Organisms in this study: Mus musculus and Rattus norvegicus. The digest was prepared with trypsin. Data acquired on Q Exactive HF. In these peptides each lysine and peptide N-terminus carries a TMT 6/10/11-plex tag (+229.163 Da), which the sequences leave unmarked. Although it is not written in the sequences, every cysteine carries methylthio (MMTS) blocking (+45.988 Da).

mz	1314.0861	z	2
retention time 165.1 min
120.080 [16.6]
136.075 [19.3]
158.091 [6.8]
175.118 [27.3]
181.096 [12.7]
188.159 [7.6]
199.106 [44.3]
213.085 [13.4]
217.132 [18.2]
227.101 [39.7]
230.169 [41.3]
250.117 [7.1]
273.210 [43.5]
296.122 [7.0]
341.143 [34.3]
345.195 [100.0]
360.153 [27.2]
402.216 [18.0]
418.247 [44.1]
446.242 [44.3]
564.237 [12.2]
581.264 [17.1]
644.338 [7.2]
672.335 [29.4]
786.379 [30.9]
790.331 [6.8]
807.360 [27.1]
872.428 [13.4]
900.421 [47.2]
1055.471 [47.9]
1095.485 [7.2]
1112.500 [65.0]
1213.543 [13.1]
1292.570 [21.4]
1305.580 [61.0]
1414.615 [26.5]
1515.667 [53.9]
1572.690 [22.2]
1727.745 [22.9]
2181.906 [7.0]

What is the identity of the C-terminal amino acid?
It is arginine (R).

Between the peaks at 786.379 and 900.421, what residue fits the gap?
They sit 114.042 apart, and that matches asparagine (N) (residue mass 114.043).

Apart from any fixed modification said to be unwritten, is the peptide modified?
No reportable modification.

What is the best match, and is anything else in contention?
DTPENNPDTPFDFTPENYER
Assignment confidence: 99%

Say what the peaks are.
ion	m/z
immonium F	120.080
immonium Y	136.075
y1-NH3	158.091
y1	175.118
int(TP-H2O)	181.096
int(TP)	199.106
int(PD)	213.085
int(PE)	227.101
tag ion	230.169
int(PEN)	341.143
b1	345.195
int(PFD)	360.153
a2	418.247
b2	446.242
y4-NH3	564.237
y4	581.264
a4	644.338
b4	672.335
b5	786.379
y6-NH3	790.331
y6	807.360
a6	872.428
b6	900.421
y8	1055.471
b8	1112.500
b9	1213.543
prec-NH3^2+	1305.580
y11	1414.615
y12	1515.667
b12	1572.690
y14	1727.745
y18	2181.906